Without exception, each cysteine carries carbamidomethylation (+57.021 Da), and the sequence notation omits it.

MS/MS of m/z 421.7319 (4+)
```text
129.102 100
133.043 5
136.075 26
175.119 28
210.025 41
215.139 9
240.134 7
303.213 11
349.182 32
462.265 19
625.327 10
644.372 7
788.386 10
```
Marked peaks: y1 +R = 175.119 | y3 +SS = 349.182 | y4 +I = 462.265 | y5 +Y = 625.327 | y6 +Y = 788.386 | a2 = 215.139 | imm(Y) = 136.075
Assignment: IEKKPDGKYYISSR, probability 90%
PTMs: none
Monoisotopic mass: 1682.8992 Da
Mass error: -0.4 ppm
Share of listed intensity explained: 44%
Backbone bonds with an ion: 5 of 13
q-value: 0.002
Protein match: Venom protein (A0A646QFF7)
Residues: 105-118
Precursor neutral mass: 1682.898 Da
Residues whose order the peaks leave open: I1-K8

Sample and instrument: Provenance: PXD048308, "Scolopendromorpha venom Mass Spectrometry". Recorded for this sample: organism: Hemiscolopendra marginata; material: whole venom; extract: tryptic digest with spiked E. coli protein standards. Proteins were cut into peptides with trypsin. The instrument in this experiment was Q Exactive HF.